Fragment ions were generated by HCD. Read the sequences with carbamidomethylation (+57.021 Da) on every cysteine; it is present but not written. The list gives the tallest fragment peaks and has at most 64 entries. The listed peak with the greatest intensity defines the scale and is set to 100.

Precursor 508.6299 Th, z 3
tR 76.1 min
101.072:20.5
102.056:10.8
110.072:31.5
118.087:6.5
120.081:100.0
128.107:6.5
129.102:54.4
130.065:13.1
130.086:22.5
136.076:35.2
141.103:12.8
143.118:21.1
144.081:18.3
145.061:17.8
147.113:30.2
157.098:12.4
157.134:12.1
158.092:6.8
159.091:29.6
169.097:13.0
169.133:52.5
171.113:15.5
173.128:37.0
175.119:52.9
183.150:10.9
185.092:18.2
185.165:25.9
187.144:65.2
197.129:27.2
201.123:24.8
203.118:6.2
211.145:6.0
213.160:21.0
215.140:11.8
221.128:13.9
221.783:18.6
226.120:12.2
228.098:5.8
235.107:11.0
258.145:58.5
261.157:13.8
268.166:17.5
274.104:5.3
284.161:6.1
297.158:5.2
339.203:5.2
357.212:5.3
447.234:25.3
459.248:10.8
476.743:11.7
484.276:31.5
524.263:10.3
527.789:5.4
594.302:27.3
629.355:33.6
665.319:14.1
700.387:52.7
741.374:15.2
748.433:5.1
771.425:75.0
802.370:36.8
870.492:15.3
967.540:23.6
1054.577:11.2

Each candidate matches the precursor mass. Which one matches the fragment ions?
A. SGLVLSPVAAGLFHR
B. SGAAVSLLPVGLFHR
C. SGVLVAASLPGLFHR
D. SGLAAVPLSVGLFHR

A. Ion types: b and y; matched: 13 for A, 4 for B, 5 for C and 5 for D.

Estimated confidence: very strong
Annotated peaks: {"Imm-H": 110.07, "Imm-F": 120.08, "b2": 145.06, "y1-NH3": 158.09, "y1": 175.12, "b3": 258.15, "internal-PVA": 268.17, "internal-SPV": 284.16, "b4-H2O": 339.20, "b4": 357.21, "y3": 459.25, "y9++": 484.28, "y10++": 527.79, "y5": 629.36, "y6": 700.39, "y7": 771.43, "y8": 870.49, "y9": 967.54, "y10": 1054.58}